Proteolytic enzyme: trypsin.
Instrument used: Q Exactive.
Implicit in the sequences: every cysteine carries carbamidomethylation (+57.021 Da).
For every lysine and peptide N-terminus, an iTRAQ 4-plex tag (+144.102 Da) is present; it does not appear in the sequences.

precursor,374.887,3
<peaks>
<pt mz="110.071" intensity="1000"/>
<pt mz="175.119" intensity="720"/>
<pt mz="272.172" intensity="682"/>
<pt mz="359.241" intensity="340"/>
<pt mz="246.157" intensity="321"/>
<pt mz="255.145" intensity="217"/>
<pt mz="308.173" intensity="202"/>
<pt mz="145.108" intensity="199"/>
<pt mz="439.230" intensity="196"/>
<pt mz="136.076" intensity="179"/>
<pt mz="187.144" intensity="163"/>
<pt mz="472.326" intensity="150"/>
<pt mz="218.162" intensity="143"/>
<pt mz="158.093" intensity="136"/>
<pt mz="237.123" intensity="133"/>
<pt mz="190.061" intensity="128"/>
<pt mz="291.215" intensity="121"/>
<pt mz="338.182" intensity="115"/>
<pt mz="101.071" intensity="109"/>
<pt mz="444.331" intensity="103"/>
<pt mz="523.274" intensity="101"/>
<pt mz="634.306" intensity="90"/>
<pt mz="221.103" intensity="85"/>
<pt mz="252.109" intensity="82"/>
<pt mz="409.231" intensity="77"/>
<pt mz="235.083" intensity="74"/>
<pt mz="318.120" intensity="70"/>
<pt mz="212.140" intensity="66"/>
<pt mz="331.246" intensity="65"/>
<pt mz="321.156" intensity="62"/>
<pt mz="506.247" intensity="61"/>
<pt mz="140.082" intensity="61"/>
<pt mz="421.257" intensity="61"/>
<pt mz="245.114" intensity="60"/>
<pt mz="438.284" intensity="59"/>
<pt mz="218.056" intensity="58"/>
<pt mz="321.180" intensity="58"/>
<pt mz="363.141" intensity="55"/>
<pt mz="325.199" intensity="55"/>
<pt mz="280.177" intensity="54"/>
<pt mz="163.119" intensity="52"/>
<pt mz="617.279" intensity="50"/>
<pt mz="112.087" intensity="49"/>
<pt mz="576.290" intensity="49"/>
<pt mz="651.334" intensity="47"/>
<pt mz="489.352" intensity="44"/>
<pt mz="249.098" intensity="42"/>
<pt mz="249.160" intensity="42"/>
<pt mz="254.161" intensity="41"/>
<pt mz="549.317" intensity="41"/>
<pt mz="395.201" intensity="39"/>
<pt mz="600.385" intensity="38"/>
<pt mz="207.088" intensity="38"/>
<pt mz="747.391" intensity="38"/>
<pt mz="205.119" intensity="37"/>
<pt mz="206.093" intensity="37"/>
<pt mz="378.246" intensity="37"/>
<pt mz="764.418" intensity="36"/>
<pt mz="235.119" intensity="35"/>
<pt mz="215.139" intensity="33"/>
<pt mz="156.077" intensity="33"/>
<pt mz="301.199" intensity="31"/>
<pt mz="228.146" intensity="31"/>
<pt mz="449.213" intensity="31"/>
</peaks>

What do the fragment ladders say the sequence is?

Precursor record: m/z 374.887 | charge 3+ | neutral mass 1121.639 Da.

From the C-terminus, the y series, with water plus one proton (19.018) as its origin:
y1 175.119: +156.101 = R
y2 272.172: +97.053 = P
y3 409.231: +137.059 = H
y4 523.274: +114.043 = N
y5 651.334: +128.060 = Q
y6 764.418: +113.084 = L/I
MH+ - last y ion: 358.23 = a gap that fits L/I + T, after taking off the terminal +144.10 (order open)

b series read N-terminus first; origin at a proton (1.007):
b1 246.157: +245.150 = T with the terminal +144.10
b2 359.241: +113.084 = L/I
b3 472.326: +113.085 = L/I
b4 600.385: +128.059 = Q

Matched peptide: TLLQNHPR. Calculated mass: 1121.643 Da. The masses do not tell L from I, so that choice is not read from the ladders.

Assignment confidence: high
Assignments: 110.071 -> immonium H; 175.119 -> y1; 272.172 -> y2; 359.241 -> b2; 246.157 -> b1; 255.145 -> y2-NH3; 145.108 -> tag ion; 472.326 -> b3; 218.162 -> a1; 158.093 -> y1-NH3; 101.071 -> immonium Q; 444.331 -> a3; 523.274 -> y4; 634.306 -> y5-NH3; 252.109 -> int NH; 409.231 -> y3; 331.246 -> a2; 506.247 -> y4-NH3; 112.087 -> immonium R-NH3; 651.334 -> y5; 254.161 -> y2-H2O; 600.385 -> b4; 747.391 -> y6-NH3; 205.119 -> y3(2+); 764.418 -> y6; 235.119 -> int HP